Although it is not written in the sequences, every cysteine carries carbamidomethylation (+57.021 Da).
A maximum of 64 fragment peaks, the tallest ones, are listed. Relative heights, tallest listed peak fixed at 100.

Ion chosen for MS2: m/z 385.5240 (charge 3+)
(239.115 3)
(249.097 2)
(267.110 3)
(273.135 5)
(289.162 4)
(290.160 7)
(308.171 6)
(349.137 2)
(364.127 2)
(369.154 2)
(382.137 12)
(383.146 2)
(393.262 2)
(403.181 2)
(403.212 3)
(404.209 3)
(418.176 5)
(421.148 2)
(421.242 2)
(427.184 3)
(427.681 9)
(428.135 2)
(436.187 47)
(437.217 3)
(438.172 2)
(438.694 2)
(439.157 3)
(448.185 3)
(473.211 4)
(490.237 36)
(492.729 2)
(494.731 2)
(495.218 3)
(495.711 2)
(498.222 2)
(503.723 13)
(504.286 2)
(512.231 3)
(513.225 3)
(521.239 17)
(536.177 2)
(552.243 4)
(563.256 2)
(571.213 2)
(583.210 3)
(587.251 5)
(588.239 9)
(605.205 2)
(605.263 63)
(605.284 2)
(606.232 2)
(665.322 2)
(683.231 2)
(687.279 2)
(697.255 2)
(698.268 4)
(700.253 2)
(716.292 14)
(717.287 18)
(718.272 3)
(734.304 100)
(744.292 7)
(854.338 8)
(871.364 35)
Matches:
1) LGIHEDSNNR | 0.99
Theoretical neutral mass: 1153.5476 Da | Share of listed intensity explained: 77% | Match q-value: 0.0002
What each peak is: y2 +NR = 289.162; y4 +SN = 490.237; y5 +D = 605.263; y6 +E = 734.304; y7 +H = 871.364; y7++ = 436.187; y8++ +I = 492.729; y9++ +G = 521.239; b6 = 665.322; y4-NH3 = 473.211; y5-H2O = 587.251; y5-NH3 = 588.239; y6-H2O = 716.292; y6-NH3 = 717.287; y7-NH3 = 854.338; y7-H2O++ = 427.184; y9-H2O++ = 512.231; internal-HE-CO = 239.115; internal-HE-H2O = 249.097; internal-HE = 267.110; internal-GIH = 308.171; internal-HED-H2O = 364.127; internal-HED = 382.137; internal-GIHE = 437.217; internal-IHED = 495.218

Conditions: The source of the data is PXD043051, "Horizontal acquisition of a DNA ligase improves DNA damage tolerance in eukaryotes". Material from Adineta vaga was analysed. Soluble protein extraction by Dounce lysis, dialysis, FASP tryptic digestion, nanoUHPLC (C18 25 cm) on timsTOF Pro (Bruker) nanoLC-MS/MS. The sample: material: whole animal soluble protein extract. For digestion, trypsin was used. Acquisition instrument: timsTOF Pro.